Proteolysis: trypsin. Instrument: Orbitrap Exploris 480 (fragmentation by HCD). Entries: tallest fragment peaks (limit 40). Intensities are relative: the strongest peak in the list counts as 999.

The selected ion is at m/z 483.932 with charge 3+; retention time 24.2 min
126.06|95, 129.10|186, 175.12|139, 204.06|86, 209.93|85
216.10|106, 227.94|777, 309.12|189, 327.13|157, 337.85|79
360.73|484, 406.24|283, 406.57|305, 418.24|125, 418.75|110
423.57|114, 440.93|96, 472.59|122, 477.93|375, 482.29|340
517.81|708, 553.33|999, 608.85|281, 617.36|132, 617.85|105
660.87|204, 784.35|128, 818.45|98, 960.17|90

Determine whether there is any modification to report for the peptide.
No.

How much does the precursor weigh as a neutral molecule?
1448.774 Da, calculated as (m/z − 1.00728) × 3.

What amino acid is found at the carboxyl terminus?
Arginine, written R.

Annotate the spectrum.
175.12 (y1 +R), 360.73 (y5++), 418.24 (y6++ +D), 482.29 (y7++ +K), 517.81 (y8++ +A), 553.33 (y9++ +A), 617.36 (y10++ +Q), 660.87 (y11++ +S), 818.45 (y6-NH3), 608.85 (y10-NH3++), 327.13 (b3-H2O), 477.93 (parent-H2O+++), 216.10 (int(SQ))

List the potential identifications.
ESQAAKDLLYRR - secure